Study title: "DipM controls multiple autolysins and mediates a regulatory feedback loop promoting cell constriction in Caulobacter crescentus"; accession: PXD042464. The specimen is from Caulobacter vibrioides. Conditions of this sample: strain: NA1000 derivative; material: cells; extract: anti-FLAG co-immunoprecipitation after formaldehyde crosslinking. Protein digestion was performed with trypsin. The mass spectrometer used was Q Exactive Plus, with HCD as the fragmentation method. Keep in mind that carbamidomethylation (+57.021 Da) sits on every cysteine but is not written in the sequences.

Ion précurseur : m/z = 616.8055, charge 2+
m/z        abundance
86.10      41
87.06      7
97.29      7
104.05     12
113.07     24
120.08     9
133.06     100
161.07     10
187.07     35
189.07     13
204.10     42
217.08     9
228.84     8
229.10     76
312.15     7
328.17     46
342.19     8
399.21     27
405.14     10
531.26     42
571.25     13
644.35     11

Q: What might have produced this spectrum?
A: GMDTLALPMVAN
Probability: 0.99

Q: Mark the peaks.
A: 133.06 (y1), 229.10 (PM internal), 328.17 (PMV internal), 204.10 (y2), 531.26 (y5), 86.10 (imm. L/I), 187.07 (y2-17), 399.21 (PMVA internal), 571.25 (b6-18), 189.07 (b2), 104.05 (imm. M), 644.35 (y6), 405.14 (b4), 161.07 (a2), 217.08 (DT internal), 342.19 (LPM internal), 87.06 (imm. N)

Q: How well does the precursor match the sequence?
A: The mass error is +1.9 ppm, as the calculated m/z is 616.8043.